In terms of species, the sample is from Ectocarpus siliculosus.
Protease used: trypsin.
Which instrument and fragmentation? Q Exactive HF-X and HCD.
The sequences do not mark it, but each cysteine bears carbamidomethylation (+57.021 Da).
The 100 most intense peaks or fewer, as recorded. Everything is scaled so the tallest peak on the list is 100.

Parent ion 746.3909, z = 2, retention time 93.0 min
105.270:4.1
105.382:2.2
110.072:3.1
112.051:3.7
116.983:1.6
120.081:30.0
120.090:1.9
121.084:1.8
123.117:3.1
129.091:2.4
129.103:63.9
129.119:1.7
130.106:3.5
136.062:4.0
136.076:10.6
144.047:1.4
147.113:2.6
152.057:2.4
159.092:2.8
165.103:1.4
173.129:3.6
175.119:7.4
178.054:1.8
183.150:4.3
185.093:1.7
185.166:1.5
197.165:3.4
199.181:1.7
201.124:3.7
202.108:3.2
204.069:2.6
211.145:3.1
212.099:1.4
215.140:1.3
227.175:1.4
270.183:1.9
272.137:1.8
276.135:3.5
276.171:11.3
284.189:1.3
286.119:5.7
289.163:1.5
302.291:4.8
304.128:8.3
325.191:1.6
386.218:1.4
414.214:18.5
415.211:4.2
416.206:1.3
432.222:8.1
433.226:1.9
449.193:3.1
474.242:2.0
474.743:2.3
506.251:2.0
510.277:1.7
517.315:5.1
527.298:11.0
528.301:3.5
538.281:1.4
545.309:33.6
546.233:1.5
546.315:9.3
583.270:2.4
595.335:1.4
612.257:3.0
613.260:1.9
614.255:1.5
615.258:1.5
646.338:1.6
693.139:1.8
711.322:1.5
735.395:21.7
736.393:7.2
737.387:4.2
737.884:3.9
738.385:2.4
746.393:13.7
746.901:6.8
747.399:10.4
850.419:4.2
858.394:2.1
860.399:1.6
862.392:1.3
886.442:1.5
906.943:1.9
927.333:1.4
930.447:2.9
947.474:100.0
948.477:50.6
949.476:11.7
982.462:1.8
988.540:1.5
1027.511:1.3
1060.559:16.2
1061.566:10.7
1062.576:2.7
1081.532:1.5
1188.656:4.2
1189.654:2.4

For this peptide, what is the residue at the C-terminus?
Arginine, R.

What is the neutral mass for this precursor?
1490.767 Da, the result of (m/z minus 1.00728) times 2.

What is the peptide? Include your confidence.
- [Formyl]-QFKIPDWFLNR	0.90

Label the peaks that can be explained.
y1 at 175.119, y2 at 289.163, y5 at 735.395, y6 at 850.419, y7 at 947.474, y7 2+ at 474.242, y8 at 1060.559, y9 at 1188.656, b2 at 304.128, b3 at 432.222, b4 at 545.309, y2-NH3 at 272.137, y7-NH3 at 930.447, b2-H2O at 286.119, b3-H2O at 414.214, b4-H2O at 527.298, a2 at 276.135, a4 at 517.315, precursor-H2O 2+ at 737.387, precursor 2+ at 746.393, internal IP-CO at 183.150, internal IP at 211.145, internal FK at 276.171, internal PDWF at 546.233, immonium F at 120.081, immonium W at 159.092, immonium F isotope at 121.084, b3 isotope at 433.226, y7 2+ isotope at 474.743, b4-H2O isotope at 528.301, b4 isotope at 546.315, y5 isotope at 736.393, precursor-H2O 2+ isotope at 737.884, precursor-H2O 2+ 2nd isotope at 738.385, precursor 2+ isotope at 746.901, precursor 2+ 2nd isotope at 747.399, y7 isotope at 948.477, y7 2nd isotope at 949.476, y8 isotope at 1061.566, y8 2nd isotope at 1062.576, y9 isotope at 1189.654

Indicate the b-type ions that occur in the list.
b2, b3 and b4.